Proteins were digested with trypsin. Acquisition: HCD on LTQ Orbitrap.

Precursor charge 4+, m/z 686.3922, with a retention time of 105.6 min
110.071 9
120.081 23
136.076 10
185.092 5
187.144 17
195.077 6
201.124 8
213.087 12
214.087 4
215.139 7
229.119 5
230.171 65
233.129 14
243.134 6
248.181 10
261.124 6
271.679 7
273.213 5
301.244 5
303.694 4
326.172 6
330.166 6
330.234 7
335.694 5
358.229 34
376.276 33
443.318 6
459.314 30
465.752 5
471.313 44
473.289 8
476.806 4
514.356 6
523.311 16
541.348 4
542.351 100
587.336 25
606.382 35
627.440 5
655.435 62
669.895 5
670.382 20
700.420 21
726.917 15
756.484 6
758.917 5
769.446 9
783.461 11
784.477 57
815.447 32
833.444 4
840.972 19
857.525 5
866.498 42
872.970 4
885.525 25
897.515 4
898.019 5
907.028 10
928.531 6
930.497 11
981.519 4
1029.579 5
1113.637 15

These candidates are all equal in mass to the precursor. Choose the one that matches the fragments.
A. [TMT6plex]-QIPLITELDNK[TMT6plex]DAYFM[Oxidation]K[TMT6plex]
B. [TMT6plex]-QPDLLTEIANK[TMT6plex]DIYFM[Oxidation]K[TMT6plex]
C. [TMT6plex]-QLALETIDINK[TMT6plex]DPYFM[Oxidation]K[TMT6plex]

C; [TMT6plex]-QLALETIDINK[TMT6plex]DPYFM[Oxidation]K[TMT6plex]. Counting the matched b and y ions gives 7 for A, 7 for B and 17 for C.

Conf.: 99%
Peaks accounted for:
120.081 → immonium F
136.076 → immonium Y
185.092 → internal-DP-CO
187.144 → internal-TI-CO
201.124 → internal-ID-CO
213.087 → internal-DP
215.139 → internal-TI
229.119 → internal-ID
230.171 → intact tag
233.129 → internal-PY-CO
243.134 → internal-LE
261.124 → internal-PY
303.694 → y3-CH4SO(2+)
330.166 → internal-TID
330.234 → a1
335.694 → y3(2+)
358.229 → b1
376.276 → y1
443.318 → a2
459.314 → y2-CH4SO
465.752 → y5(2+)
471.313 → b2
473.289 → internal-K[TMT6plex]D
514.356 → a3
523.311 → y2
542.351 → b3
587.336 → internal-NK[TMT6plex]D
606.382 → y3-CH4SO
627.440 → a4
655.435 → b4
670.382 → y3
700.420 → internal-DINK[TMT6plex]
726.917 → y8-CH4SO(2+)
756.484 → a5
758.917 → y8(2+)
769.446 → y4-CH4SO
784.477 → b5
833.444 → y4
840.972 → y10-CH4SO(2+)
857.525 → a6
866.498 → y5-CH4SO
872.970 → y10(2+)
885.525 → b6
898.019 → b12-H2O(2+)
907.028 → b12(2+)
930.497 → y5
981.519 → y6-CH4SO
1113.637 → b8